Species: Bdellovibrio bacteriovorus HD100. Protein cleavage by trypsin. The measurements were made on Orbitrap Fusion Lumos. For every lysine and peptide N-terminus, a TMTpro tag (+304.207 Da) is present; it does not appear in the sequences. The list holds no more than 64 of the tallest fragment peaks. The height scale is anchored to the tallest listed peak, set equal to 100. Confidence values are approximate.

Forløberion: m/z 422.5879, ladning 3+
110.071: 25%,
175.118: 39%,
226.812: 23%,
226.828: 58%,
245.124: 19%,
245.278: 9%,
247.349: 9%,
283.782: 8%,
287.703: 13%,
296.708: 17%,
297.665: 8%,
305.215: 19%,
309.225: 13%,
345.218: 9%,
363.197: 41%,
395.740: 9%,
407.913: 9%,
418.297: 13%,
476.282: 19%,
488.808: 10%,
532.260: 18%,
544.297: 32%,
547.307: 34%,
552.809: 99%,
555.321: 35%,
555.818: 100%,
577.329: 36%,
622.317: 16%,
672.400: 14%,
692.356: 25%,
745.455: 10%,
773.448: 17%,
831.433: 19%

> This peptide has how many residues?
Its length is 8 residues.

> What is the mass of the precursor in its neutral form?
1264.742 Da, i.e. (m/z − 1.00728) × 3.

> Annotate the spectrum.
175.118 = y1+, 363.197 = y3+, 476.282 = y4+, 577.329 = y5+, 692.356 = y6+, 418.297 = b1+, 287.703 = b2++, 345.218 = b3++, 395.740 = b4++, 245.124 = y2-NH3+, 831.433 = y7-NH3+, 672.400 = b3-NH3+, 773.448 = b4-NH3+, 305.215 = tag ion

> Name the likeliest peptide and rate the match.
LRDTITSR
Est. probability: 99%

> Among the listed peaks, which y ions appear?
y1, y3, y4, y5 and y6.

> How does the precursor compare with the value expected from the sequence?
m/z (calc) = 422.5881; error = -0.4 ppm.